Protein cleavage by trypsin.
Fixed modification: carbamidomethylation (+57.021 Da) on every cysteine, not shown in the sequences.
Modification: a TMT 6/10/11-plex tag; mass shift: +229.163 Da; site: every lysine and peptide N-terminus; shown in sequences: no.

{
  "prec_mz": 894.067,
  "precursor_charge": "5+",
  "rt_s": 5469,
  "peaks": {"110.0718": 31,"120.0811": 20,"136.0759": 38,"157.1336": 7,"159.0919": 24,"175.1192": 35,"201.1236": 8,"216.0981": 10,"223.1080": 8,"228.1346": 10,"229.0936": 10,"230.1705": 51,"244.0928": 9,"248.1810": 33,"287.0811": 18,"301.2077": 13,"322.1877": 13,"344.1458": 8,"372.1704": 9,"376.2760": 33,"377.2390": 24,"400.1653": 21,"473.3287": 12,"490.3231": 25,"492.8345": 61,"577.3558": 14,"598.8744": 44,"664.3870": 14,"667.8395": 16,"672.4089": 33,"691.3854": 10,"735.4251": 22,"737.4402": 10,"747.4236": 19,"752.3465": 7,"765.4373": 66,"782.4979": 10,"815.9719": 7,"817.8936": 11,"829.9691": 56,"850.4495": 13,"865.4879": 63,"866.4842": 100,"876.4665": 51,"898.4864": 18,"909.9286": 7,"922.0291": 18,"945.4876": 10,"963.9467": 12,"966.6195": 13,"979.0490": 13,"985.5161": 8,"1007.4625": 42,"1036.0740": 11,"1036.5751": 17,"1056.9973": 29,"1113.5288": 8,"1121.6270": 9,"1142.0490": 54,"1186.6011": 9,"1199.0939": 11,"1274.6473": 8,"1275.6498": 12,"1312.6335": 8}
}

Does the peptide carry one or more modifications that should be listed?
Modifications to report: none.

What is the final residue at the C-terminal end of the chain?
R, arginine.

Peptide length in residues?
34 residues in total.

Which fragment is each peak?
175.12 is y1, 752.35 is y5, 667.84 is y10 2+, 817.89 is y13 2+, 963.95 is y15 2+, 1007.46 is y16 2+, 1057.00 is y17 2+, 1113.53 is y18 2+, 1142.05 is y19 2+, 1312.63 is y22 2+, 301.21 is b1, 492.83 is b5 2+, 598.87 is b7 2+, 672.41 is b8 2+, 829.97 is b10 2+, 865.49 is b11 2+, 922.03 is b12 2+, 979.05 is b13 2+, 1036.07 is b14 2+, 228.13 is VQ internal, 229.09 is NN internal, 120.08 is imm. F, 136.08 is imm. Y, 159.09 is imm. W, 230.17 is cleaved tag, 1036.58 is b14 2+ isotope

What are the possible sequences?
1. AVQVKPDFWEAINNLGLVSYEQGDRNQALNYWNR (prob. 99%)

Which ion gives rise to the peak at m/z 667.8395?
The signal at m/z 667.8395 corresponds to y10 2+, namely the last 10 residues (RNQALNYWNR), charge 2+.

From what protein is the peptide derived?
TPR repeat (Synpcc7942_0531, Q31QV6), residues 170 to 203 (not unique: other genes encoding it, 1).

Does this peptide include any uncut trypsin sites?
1 altogether: after R25.

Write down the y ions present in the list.
y1, y5, y10, y13, y15, y16, y17, y18, y19 and y22.